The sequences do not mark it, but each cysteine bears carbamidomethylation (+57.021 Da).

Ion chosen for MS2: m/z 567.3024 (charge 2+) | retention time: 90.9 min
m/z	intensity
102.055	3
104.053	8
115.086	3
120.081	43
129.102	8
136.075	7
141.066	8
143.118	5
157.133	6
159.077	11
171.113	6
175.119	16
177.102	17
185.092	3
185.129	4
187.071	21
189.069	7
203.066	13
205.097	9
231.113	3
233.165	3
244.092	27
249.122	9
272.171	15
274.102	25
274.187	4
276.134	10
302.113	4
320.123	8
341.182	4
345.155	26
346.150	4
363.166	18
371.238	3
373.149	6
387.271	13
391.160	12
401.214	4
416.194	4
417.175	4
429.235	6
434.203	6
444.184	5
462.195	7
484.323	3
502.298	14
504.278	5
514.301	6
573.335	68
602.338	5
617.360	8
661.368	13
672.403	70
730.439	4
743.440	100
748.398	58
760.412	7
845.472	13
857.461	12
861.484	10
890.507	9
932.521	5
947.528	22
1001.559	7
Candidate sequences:
  ADGFAVADIVR	99%
Modifications: none | Elemental formula: C50H80N14O16 | Monoisotopic mass: 1132.5877 Da | Intensity explained: 61% | Measured neutral mass: 1132.590 Da | Order not fixed by the main ion series: A1-D2
Annotation:
102.055	3	none
104.053	8	none
115.086	3	none
120.081	43	F immonium
129.102	8	none
136.075	7	none
141.066	8	none
143.118	5	internal AV-CO
157.133	6	none
159.077	11	a2
171.113	6	internal AV
175.119	16	y1
177.102	17	internal GF-CO
185.092	3	none
185.129	4	none
187.071	21	b2
189.069	7	none
203.066	13	none
205.097	9	internal GF
231.113	3	none
233.165	3	none
244.092	27	b3
249.122	9	none
272.171	15	none
274.102	25	none
274.187	4	y2
276.134	10	internal GFA
302.113	4	none
320.123	8	internal DGF
341.182	4	none
345.155	26	none
346.150	4	none
363.166	18	a4
371.238	3	none
373.149	6	b4-H2O
387.271	13	y3
391.160	12	b4
401.214	4	none
416.194	4	none
417.175	4	none
429.235	6	none
434.203	6	a5
444.184	5	b5-H2O
462.195	7	b5
484.323	3	none
502.298	14	y4
504.278	5	none
514.301	6	none
573.335	68	y5
602.338	5	none
617.360	8	none
661.368	13	none
672.403	70	y6
730.439	4	none
743.440	100	y7
748.398	58	none
760.412	7	none
845.472	13	none
857.461	12	none
861.484	10	none
890.507	9	y8
932.521	5	none
947.528	22	y9
1001.559	7	none
Apparently also in the isolation window: MGVDLIETVR [z=2] - b2 189.069, y4 504.278, y5 617.360, y6 730.439, y7 845.472, y9 1001.559

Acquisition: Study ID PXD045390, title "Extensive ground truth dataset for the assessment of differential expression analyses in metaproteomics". Protein digestion was performed with trypsin. The instrument in this experiment was Orbitrap Exploris 480; ions were fragmented by HCD.